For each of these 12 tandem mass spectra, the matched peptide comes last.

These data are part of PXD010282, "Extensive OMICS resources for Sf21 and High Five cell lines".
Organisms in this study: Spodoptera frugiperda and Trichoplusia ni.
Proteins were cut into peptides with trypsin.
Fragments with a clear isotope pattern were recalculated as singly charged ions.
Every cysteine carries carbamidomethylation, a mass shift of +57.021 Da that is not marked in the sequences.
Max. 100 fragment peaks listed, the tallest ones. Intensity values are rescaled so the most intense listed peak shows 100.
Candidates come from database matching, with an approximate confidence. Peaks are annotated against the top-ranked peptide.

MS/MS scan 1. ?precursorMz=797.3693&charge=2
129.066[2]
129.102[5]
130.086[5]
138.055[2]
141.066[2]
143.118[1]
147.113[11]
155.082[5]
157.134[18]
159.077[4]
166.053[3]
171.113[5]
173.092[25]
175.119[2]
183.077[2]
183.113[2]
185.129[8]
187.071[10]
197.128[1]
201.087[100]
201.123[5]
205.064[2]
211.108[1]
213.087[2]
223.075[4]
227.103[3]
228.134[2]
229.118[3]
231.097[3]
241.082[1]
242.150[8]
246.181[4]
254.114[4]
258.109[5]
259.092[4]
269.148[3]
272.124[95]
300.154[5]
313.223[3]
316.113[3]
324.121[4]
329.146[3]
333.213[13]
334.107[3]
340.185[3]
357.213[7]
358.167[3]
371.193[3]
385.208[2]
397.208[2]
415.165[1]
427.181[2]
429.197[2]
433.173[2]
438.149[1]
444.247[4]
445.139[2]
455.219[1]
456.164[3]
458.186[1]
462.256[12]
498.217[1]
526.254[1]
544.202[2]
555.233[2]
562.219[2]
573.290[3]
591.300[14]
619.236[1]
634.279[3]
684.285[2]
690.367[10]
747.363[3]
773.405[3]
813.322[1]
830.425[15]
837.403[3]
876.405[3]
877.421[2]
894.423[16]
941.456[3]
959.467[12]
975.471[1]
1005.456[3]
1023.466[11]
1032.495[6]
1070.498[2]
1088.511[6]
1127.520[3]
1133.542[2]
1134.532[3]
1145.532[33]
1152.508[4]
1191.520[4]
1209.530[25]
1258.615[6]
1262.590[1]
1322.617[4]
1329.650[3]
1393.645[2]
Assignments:
147.113	y1
246.181	y2
333.213	y3
462.256	y4
591.300	y5
690.367	y6
837.403	y7
894.423	y8
1023.466	y9
1152.508	y10
1209.530	y11
1322.617	y12
1393.645	y13
201.087	b2
272.124	b3
385.208	b4
129.102	y1-H2O
130.086	y1-NH3
444.247	y4-H2O
573.290	y5-H2O
773.405	y7-CH4SO
830.425	y8-CH4SO
876.405	y8-H2O
959.467	y9-CH4SO
1005.456	y9-H2O
1088.511	y10-CH4SO
1145.532	y11-CH4SO
1191.520	y11-H2O
1258.615	y12-CH4SO
1329.650	y13-CH4SO
183.077	b2-H2O
254.114	b3-H2O
173.092	a2
357.213	a4
143.118	internal-LG-CO
157.134	internal-AL-CO
159.077	internal-GE-CO
171.113	internal-LG
185.129	internal-AL
187.071	internal-GE
201.123	internal-VE-CO
205.064	internal-GM(ox)
211.108	internal-VE-H2O
229.118	internal-VE
231.097	internal-EE-CO
241.082	internal-EE-H2O
242.150	internal-ALG
259.092	internal-EE
300.154	internal-LGE
316.113	internal-GEE
334.107	internal-EGM(ox)
371.193	internal-EALG
429.197	internal-LGEE
433.173	internal-EGM(ox)V
Sequence: AEALGEEGM(ox)VEESVK
Confidence: almost certain, 99%

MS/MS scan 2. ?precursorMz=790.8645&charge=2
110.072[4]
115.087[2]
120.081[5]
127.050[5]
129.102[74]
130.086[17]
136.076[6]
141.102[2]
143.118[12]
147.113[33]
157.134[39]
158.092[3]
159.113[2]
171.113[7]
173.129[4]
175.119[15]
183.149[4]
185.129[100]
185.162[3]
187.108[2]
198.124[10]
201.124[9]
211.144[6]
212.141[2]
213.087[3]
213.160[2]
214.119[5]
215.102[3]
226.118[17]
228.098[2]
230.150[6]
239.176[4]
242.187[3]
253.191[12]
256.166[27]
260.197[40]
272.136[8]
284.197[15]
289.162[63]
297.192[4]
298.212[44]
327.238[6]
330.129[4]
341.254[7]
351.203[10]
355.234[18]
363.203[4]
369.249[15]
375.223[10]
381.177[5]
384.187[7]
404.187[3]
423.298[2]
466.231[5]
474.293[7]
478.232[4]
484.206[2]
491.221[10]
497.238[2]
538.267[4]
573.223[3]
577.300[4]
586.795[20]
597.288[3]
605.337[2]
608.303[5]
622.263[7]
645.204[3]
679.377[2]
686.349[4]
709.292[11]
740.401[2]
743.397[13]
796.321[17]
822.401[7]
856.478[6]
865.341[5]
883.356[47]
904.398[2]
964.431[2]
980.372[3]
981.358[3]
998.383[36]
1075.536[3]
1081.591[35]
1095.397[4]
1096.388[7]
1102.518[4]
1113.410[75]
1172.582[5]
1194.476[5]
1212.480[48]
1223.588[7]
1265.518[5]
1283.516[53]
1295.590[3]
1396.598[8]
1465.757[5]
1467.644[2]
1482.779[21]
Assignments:
175.119	y1
289.162	y2
404.187	y3
491.221	y4
622.263	y5
709.292	y6
796.321	y7
883.356	y8
998.383	y9
1113.410	y10
1212.480	y11
1283.516	y12
1396.598	y13
1467.644	y14
185.129	b2
298.212	b3
369.249	b4
158.092	y1-NH3
272.136	y2-NH3
865.341	y8-H2O
980.372	y9-H2O
981.358	y9-NH3
1095.397	y10-H2O
1096.388	y10-NH3
1194.476	y11-H2O
157.134	a2
341.254	a4
143.118	internal-AV-CO
171.113	internal-AV
187.108	internal-VD-CO
215.102	internal-VD
256.166	internal-AIA
284.197	internal-IAV
330.129	internal-VDD
355.234	internal-AIAV
Sequence: IAIAVDDSSSMSDNR
Confidence: almost certain, 99%

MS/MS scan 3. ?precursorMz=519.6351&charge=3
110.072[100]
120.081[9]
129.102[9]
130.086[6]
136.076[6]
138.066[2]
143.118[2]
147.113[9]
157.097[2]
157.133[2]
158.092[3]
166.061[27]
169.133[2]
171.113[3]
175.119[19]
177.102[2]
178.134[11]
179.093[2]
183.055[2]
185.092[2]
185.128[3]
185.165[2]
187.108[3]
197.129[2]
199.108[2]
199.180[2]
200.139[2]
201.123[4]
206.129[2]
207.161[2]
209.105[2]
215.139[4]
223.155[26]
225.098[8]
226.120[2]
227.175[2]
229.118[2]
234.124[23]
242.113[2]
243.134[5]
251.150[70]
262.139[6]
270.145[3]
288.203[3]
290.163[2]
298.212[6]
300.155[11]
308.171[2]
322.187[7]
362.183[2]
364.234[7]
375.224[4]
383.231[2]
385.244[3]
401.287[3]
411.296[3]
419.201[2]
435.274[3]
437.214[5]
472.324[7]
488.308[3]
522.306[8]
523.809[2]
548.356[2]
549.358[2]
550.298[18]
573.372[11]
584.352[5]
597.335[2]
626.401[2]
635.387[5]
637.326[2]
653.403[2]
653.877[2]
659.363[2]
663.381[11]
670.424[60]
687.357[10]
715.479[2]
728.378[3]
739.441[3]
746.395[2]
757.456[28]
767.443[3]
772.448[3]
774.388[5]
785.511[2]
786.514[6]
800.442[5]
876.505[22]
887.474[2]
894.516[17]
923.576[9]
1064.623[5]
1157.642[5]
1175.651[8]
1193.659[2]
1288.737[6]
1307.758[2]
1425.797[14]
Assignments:
175.119	y1
288.203	y2
401.287	y3
472.324	y4
573.372	y5
670.424	y6
757.456	y7
894.516	y8
1064.623	y10
1193.659	y11
597.335	y11++
653.877	y12++
251.150	b2
364.234	b3
550.298	b5
663.381	b6
800.442	b7
887.474	b8
158.092	y1-NH3
653.403	y6-NH3
739.441	y7-H2O
876.505	y8-H2O
523.809	y10-H2O++
1175.651	y11-H2O
1288.737	y12-H2O
1425.797	y13-H2O
223.155	a2
522.306	a5
635.387	a6
772.448	a7
143.118	internal-GI-CO
157.097	internal-SP-CO
157.133	internal-AL-CO
171.113	internal-GI
185.092	internal-SP
185.128	internal-AL
199.108	internal-PT
199.180	internal-LL-CO
215.139	internal-IE-CO
225.098	internal-HS
227.175	internal-LL
243.134	internal-IE
270.145	internal-PTA
298.212	internal-ALL
300.155	internal-IEG
308.171	internal-GIH
383.231	internal-PTAL
437.214	internal-HIEG
110.072	imm. H
Sequence: LHIEGIHSPTALLR
Confidence: almost certain, 99%

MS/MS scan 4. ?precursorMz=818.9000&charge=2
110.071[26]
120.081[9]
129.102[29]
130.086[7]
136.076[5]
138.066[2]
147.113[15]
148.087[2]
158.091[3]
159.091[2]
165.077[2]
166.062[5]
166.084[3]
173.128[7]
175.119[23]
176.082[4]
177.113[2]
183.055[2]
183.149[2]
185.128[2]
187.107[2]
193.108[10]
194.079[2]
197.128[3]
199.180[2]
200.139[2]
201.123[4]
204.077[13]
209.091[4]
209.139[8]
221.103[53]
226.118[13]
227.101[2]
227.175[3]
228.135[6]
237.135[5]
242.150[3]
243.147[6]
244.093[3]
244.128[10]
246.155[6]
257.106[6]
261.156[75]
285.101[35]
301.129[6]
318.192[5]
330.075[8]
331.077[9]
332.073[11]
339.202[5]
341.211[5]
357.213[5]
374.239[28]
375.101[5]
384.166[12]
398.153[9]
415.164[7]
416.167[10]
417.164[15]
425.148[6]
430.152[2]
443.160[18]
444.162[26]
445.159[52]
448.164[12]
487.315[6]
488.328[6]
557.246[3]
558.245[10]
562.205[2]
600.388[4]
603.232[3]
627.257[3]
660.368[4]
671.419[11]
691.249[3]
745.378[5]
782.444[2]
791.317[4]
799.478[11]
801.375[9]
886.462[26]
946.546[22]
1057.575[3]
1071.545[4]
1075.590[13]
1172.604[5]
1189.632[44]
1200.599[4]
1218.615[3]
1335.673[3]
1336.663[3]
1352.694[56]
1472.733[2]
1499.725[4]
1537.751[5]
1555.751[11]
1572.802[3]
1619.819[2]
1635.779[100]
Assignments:
175.119	y1
246.155	y2
600.388	y5
671.419	y6
799.478	y7
946.546	y8
1075.590	y9
1189.632	y10
1352.694	y11
745.378	y12++
285.101	b2
448.164	b3
562.205	b4
691.249	b5
158.091	y1-NH3
782.444	y7-NH3
1057.575	y9-H2O
1172.604	y10-NH3
1335.673	y11-NH3
1472.733	y12-NH3
221.103	b2-CH4SO
384.166	b3-CH4SO
430.152	b3-H2O
257.106	a2
110.071	imm. H
120.081	imm. F
136.076	imm. Y
Sequence: M(ox)HYNEFQALQLAR
Confidence: almost certain, 99%

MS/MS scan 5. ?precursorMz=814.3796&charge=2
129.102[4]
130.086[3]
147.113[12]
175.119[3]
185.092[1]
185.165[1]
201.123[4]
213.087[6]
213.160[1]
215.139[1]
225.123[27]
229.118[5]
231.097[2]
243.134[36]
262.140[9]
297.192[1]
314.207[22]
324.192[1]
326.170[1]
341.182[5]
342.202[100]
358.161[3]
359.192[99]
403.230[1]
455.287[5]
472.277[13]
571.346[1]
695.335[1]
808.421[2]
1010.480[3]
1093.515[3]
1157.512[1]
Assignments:
175.119	y1
403.230	y3
695.335	y5
808.421	y6
1010.480	y8
1157.512	y9
229.118	b2
358.161	b3
1093.515	y9-CH4SO
201.123	a2
Sequence: VEEIM(ox)SDLYEIDR
Confidence: highly likely, 90%

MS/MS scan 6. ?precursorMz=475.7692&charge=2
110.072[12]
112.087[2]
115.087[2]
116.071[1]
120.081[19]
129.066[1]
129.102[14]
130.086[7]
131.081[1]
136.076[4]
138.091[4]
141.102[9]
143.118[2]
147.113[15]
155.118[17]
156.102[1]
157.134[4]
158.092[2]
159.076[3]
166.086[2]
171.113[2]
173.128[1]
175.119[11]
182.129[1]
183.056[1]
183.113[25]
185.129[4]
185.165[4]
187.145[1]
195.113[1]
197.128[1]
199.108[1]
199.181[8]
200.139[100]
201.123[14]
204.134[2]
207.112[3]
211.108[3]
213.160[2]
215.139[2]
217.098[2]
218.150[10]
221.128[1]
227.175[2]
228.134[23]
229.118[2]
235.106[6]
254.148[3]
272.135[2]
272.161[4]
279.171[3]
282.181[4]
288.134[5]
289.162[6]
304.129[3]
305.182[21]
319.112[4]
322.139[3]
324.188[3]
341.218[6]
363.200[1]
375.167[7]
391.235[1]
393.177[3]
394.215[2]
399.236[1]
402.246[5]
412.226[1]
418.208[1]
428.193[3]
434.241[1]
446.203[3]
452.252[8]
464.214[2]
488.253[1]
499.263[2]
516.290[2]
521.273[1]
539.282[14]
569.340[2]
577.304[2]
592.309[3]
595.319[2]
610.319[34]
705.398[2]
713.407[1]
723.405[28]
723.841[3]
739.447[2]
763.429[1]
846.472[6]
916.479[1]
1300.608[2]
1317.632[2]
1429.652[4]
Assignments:
147.113	y1
218.150	y2
305.182	y3
452.252	y4
539.282	y5
610.319	y6
723.405	y7
228.134	b2
341.218	b3
129.102	y1-H2O
130.086	y1-NH3
201.123	y2-NH3
434.241	y4-H2O
521.273	y5-H2O
592.309	y6-H2O
705.398	y7-H2O
211.108	b2-NH3
324.188	b3-NH3
200.139	a2
131.081	internal-AS-CO
157.134	internal-IA-CO
159.076	internal-AS
185.129	internal-IA
199.181	internal-LI-CO
207.112	internal-SF-CO
217.098	internal-SF-H2O
227.175	internal-LI
235.106	internal-SF
254.148	internal-IAS-H2O
272.161	internal-IAS
304.129	internal-SFS-H2O
322.139	internal-SFS
393.177	internal-ASFS
120.081	imm. F
Sequence: NLIASFSAK
Confidence: almost certain, 99%

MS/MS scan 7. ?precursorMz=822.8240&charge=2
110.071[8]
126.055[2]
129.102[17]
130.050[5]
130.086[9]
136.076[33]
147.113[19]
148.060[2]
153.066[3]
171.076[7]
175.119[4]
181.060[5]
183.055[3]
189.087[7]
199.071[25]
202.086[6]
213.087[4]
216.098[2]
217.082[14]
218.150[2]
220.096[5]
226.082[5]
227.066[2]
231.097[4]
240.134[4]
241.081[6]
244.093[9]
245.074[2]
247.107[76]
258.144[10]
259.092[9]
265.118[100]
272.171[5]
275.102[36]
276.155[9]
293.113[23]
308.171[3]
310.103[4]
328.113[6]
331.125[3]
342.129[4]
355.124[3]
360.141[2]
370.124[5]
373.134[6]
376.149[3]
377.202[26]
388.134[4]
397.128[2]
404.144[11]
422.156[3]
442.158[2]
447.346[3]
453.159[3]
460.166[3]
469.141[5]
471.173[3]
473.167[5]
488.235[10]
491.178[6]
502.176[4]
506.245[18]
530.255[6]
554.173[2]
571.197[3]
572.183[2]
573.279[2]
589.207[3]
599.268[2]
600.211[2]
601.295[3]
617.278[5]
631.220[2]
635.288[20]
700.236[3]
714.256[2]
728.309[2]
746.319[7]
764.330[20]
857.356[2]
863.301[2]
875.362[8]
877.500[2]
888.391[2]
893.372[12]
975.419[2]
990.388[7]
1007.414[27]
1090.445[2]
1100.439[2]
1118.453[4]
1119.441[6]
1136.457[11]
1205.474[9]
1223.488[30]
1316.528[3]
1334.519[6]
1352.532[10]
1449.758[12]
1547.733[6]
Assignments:
147.113	y1
276.155	y2
377.202	y3
506.245	y4
635.288	y5
764.330	y6
893.372	y7
1007.414	y8
1136.457	y9
1223.488	y10
1352.532	y11
293.113	b2
422.156	b3
129.102	y1-H2O
130.086	y1-NH3
258.144	y2-H2O
488.235	y4-H2O
617.278	y5-H2O
746.319	y6-H2O
875.362	y7-H2O
990.388	y8-NH3
1118.453	y9-H2O
1119.441	y9-NH3
1205.474	y10-H2O
1334.519	y11-H2O
275.102	b2-H2O
404.144	b3-H2O
491.178	b4-H2O
863.301	b7-H2O
265.118	a2
189.087	internal-ES-CO
199.071	internal-ES-H2O
213.087	internal-ET-H2O
216.098	internal-EN-CO
217.082	internal-ES
226.082	internal-EN-H2O
231.097	internal-ET
241.081	internal-EE-H2O
244.093	internal-EN
259.092	internal-EE
331.125	internal-SEN
342.129	internal-EET-H2O
355.124	internal-ENE-H2O
360.141	internal-EET
370.124	internal-EEE-H2O
373.134	internal-ENE
388.134	internal-EEE
460.166	internal-ESEN
502.176	internal-ENEE
136.076	imm. Y
Sequence: EYESENEEEETEK
Confidence: almost certain, 99%

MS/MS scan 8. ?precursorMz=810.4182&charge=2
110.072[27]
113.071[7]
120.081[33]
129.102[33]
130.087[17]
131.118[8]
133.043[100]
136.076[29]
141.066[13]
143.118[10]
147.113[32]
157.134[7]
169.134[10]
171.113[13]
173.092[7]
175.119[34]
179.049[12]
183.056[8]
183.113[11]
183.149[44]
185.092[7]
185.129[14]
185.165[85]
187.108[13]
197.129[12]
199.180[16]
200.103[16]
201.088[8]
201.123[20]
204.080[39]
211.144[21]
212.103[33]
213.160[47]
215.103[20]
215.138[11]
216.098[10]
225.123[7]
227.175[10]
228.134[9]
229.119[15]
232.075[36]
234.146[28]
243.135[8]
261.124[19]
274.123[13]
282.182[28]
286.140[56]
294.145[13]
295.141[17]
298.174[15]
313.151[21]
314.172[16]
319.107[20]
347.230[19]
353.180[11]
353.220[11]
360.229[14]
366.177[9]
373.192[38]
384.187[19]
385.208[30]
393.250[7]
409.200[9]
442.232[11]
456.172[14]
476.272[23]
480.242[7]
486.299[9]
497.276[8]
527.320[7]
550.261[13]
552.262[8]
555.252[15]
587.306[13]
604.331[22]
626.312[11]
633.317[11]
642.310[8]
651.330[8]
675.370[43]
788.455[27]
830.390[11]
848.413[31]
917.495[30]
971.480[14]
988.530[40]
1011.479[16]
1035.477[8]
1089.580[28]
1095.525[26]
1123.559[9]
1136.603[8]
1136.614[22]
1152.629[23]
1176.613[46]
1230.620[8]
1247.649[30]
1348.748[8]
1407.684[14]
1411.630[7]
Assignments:
147.113	y1
234.146	y2
347.230	y3
476.272	y4
604.331	y5
675.370	y6
788.455	y7
917.495	y8
988.530	y9
1089.580	y10
1176.613	y11
1247.649	y12
1407.684	y13
213.160	b2
373.192	b3
129.102	y1-H2O
130.087	y1-NH3
587.306	y5-NH3
1230.620	y12-NH3
185.165	a2
314.172	internal-AEL
319.107	internal-CAS
385.208	internal-AELA
442.232	internal-ELAQ
133.043	imm. C(cam)
Sequence: VLCASTAELAQELSK
Confidence: almost certain, 99%

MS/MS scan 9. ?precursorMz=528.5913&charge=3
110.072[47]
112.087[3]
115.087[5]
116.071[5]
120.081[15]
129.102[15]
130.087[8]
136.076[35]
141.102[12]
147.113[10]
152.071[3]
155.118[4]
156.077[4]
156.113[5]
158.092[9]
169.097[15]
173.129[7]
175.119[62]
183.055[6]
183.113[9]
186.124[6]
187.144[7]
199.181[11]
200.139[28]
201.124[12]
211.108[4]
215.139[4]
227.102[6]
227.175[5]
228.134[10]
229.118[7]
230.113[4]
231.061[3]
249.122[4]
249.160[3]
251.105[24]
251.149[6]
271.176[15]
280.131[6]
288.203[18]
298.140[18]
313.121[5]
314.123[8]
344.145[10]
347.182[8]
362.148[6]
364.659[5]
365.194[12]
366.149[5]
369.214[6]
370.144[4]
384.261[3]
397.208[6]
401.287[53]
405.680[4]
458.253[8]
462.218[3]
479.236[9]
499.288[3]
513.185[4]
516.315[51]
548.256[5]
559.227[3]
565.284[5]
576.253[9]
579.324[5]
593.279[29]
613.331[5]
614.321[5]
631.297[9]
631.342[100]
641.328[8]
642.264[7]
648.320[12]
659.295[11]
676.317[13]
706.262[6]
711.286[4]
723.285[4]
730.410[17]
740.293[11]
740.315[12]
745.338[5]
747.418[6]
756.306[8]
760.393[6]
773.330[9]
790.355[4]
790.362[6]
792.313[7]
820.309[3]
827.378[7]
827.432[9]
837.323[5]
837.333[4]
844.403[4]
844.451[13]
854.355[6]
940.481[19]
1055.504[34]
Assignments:
175.119	y1
288.203	y2
401.287	y3
516.315	y4
631.342	y5
730.410	y6
844.451	y7
228.134	b2
365.194	b3
479.236	b4
593.279	b5
740.315	b6
854.355	b7
158.092	y1-NH3
271.176	y2-NH3
384.261	y3-NH3
499.288	y4-NH3
613.331	y5-H2O
614.321	y5-NH3
827.432	y7-NH3
211.108	b2-NH3
347.182	b3-H2O
576.253	b5-NH3
676.317	b6-CH4SO
723.285	b6-NH3
362.148	b6-NH3++
790.362	b7-CH4SO
837.333	b7-NH3
200.139	a2
565.284	a5
199.181	internal-LL-CO
201.124	internal-DL-CO
227.175	internal-LL
229.118	internal-DL
231.061	internal-DD
251.149	internal-LH
344.145	internal-DDL
366.149	internal-HNN
513.185	internal-HNNM(ox)
110.072	imm. H
112.087	imm. R-NH3
Sequence: NLHNNM(ox)NVDDLLR
Confidence: almost certain, 99%

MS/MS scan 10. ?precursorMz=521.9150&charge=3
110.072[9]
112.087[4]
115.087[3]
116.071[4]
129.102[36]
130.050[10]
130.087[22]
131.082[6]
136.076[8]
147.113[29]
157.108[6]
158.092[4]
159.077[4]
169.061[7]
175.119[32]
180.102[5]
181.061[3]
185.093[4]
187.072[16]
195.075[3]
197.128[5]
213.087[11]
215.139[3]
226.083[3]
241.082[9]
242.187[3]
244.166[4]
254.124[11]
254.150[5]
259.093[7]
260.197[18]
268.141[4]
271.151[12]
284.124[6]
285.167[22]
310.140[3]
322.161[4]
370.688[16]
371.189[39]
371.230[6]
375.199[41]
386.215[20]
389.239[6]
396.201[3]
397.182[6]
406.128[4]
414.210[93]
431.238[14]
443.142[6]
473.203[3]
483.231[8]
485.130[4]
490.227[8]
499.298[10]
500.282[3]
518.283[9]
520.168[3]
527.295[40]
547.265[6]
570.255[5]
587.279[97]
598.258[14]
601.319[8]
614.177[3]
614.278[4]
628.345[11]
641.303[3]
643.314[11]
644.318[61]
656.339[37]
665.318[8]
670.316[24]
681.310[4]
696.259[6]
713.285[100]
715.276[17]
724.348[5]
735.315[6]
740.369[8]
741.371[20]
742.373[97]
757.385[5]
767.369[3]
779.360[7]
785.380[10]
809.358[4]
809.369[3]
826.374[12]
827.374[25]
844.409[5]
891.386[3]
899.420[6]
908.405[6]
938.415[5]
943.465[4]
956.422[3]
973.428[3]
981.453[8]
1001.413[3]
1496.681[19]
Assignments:
147.113	y1
260.197	y2
389.239	y3
518.283	y4
665.318	y5
779.360	y6
908.405	y7
285.167	b2
414.210	b3
527.295	b4
656.339	b5
785.380	b6
899.420	b7
129.102	y1-H2O
130.087	y1-NH3
242.187	y2-H2O
371.230	y3-H2O
601.319	y5-CH4SO
844.409	y7-CH4SO
268.141	b2-NH3
396.201	b3-H2O
397.182	b3-NH3
767.369	b6-H2O
386.215	a3
499.298	a4
628.345	a5
757.385	a6
406.128	internal-M(ox)EE
520.168	internal-EENM(ox)
112.087	imm. R-NH3
Sequence: RQELEENM(ox)EEIK
Confidence: almost certain, 99%

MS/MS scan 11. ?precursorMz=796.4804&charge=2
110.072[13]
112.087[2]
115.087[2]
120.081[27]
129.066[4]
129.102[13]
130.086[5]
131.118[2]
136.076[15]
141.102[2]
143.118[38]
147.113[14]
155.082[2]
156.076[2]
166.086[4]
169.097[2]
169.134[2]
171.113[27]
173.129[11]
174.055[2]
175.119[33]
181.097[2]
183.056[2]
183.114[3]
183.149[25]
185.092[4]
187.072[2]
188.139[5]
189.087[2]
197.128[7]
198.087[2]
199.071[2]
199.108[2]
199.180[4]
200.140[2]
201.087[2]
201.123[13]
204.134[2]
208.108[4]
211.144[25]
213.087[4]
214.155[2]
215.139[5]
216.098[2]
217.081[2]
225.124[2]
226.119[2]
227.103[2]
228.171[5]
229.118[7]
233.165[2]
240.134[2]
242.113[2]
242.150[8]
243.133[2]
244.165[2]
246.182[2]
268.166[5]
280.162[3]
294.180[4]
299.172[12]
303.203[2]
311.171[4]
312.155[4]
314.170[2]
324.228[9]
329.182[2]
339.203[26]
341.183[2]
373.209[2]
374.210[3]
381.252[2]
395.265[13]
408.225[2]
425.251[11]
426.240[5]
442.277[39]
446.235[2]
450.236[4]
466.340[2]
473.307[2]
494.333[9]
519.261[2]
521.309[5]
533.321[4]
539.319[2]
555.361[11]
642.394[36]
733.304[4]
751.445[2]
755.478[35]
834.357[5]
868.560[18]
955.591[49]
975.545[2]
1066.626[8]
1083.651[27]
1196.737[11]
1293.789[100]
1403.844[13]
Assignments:
175.119	y1
442.277	y4
555.361	y5
642.394	y6
755.478	y7
868.560	y8
955.591	y9
1083.651	y10
1196.737	y11
1293.789	y12
171.113	b2
299.172	b3
425.251	y4-NH3
1066.626	y10-NH3
533.321	y10-H2O++
1403.844	y13-H2O
143.118	a2
141.102	internal-PA-CO
169.097	internal-PA
173.129	internal-SL-CO
183.114	internal-SL-H2O
183.149	internal-PL-CO
198.087	internal-QS-H2O
201.123	internal-SL
211.144	internal-PL
214.155	internal-LQ-CO
216.098	internal-QS
226.119	internal-QP
242.150	internal-LQ
268.166	internal-PAV
311.171	internal-LQS-H2O
329.182	internal-LQS
339.203	internal-LQP
381.252	internal-LPAV
539.319	internal-PLQSL
112.087	imm. R-NH3
Sequence: GLQPLQSLLSLPAVR
Confidence: almost certain, 99%

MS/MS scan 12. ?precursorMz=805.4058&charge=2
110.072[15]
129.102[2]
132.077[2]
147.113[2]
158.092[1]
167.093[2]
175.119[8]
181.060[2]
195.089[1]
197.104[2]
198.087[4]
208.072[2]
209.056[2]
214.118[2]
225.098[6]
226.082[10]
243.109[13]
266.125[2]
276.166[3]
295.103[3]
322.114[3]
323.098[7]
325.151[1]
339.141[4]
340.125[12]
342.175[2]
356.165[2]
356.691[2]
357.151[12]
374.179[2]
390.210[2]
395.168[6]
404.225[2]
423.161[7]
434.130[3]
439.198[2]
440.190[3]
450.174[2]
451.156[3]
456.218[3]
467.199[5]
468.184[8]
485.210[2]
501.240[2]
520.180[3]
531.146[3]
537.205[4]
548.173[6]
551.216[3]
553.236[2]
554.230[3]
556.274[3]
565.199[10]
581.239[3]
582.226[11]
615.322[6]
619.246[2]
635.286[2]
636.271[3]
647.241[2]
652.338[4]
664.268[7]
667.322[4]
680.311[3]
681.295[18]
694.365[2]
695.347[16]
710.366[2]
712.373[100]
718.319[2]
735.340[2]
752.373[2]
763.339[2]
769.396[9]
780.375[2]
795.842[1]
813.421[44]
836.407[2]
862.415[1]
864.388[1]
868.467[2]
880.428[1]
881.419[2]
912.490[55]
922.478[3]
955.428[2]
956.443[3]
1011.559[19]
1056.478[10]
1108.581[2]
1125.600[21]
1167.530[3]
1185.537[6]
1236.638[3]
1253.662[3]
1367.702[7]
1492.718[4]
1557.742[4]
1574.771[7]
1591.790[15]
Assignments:
175.119	y1
276.166	y2
404.225	y3
615.322	y5
712.373	y6
813.421	y7
912.490	y8
1011.559	y9
1125.600	y10
1253.662	y11
1367.702	y12
243.109	b2
357.151	b3
485.210	b4
158.092	y1-NH3
501.240	y4-NH3
694.365	y6-H2O
695.347	y6-NH3
1108.581	y10-NH3
1236.638	y11-NH3
225.098	b2-H2O
226.082	b2-NH3
339.141	b3-H2O
340.125	b3-NH3
467.199	b4-H2O
468.184	b4-NH3
581.239	b5-H2O
582.226	b5-NH3
680.311	b6-H2O
681.295	b6-NH3
880.428	b8-H2O
881.419	b8-NH3
214.118	internal-NV
342.175	internal-QNV
456.218	internal-NQNV
Sequence: QNNQNVVTPPNQTR
Confidence: almost certain, 99%